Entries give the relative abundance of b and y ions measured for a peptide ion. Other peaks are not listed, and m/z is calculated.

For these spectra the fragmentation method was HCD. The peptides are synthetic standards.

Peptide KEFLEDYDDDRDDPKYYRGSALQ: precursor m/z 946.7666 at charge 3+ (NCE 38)
147.076 17 y(1)
258.145 18 b(2)
260.160 4 y(2)
405.213 12 b(3)
518.297 2 b(4)
543.291 2 y(9) 2+
591.817 4 y(10) 2+
631.352 5 y(6)
647.340 2 b(5)
762.367 5 b(6)
784.894 17 y(13) 2+
794.416 13 y(7)
842.408 31 y(14) 2+
899.921 17 y(15) 2+
957.479 18 y(8)
1038.967 13 y(17) 2+
1040.457 1 b(8)
1085.574 2 y(9)
1096.480 5 y(18) 2+
1161.001 5 y(19) 2+
1182.627 100 y(10)
1217.543 4 y(20) 2+
1291.078 4 y(21) 2+
1297.654 5 y(11)

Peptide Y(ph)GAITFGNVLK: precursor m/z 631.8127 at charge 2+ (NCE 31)
147.113 7 y(1)
260.197 9 y(2)
301.058 67 b(2)
359.265 4 y(3)
372.096 64 b(3)
473.308 3 y(4)
485.180 3 b(4)
530.330 21 y(5)
586.227 5 b(5)
677.398 33 y(6)
733.296 10 b(6)
778.446 100 y(7)
891.530 29 y(8)
962.567 5 y(9)
1019.588 5 y(10)

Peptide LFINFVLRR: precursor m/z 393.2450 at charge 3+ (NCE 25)
175.119 4 y(1)
261.160 6 b(2)
345.724 2 y(5) 2+
402.746 13 y(6) 2+
459.288 100 y(7) 2+
532.822 85 y(8) 2+

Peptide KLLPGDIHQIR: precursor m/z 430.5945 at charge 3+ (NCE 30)
175.119 4 y(1)
242.186 3 b(2)
277.164 18 y(4) 2+
288.203 4 y(2)
333.706 20 y(5) 2+
355.270 7 b(3)
391.219 2 y(6) 2+
416.262 16 y(3)
419.730 7 y(7) 2+
468.257 100 y(8) 2+
524.799 20 y(9) 2+
553.320 17 y(4)
581.341 2 y(10) 2+
624.372 7 b(6)
666.405 5 y(5)
737.456 2 b(7)
781.432 3 y(6)
838.453 9 y(7)
935.506 12 y(8)

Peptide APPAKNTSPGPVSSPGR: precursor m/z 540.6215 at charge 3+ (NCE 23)
169.097 16 b(2)
329.193 1 y(3)
350.193 11 y(7) 2+
384.206 2 b(8) 2+
416.225 2 y(4)
427.230 28 y(9) 2+
432.732 1 b(9) 2+
461.243 3 b(10) 2+
470.746 2 y(10) 2+
503.257 7 y(5)
559.304 2 b(12) 2+
602.326 2 y(6)
642.339 2 y(13) 2+
677.857 2 y(14) 2+
699.378 4 y(7)
726.384 100 y(15) 2+
756.400 4 y(8)
767.405 11 b(8)
774.910 1 y(16) 2+
853.453 6 y(9)
921.479 4 b(10)

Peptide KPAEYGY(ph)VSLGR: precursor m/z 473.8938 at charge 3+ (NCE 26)
175.119 5 y(1)
216.632 5 y(4) 2+
226.155 4 b(2)
232.140 26 y(2)
266.166 6 y(5) 2+
345.224 28 y(3)
416.192 5 y(7) 2+
426.235 6 b(4)
432.257 100 y(4)
445.178 23 b(7) 2+
497.723 4 y(8) 2+
531.325 31 y(5)
538.228 5 b(9) 2+
589.298 8 b(5)
646.320 28 b(6)
774.355 9 y(6)
831.376 4 y(7)
889.349 62 b(7)
988.418 11 b(8)
1075.450 3 b(9)

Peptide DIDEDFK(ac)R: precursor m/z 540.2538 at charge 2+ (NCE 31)
175.119 7 y(1)
229.118 16 b(2)
344.145 5 b(3)
345.224 4 y(2)
492.293 17 y(3)
607.320 22 y(4)
736.362 25 y(5)
851.389 100 y(6)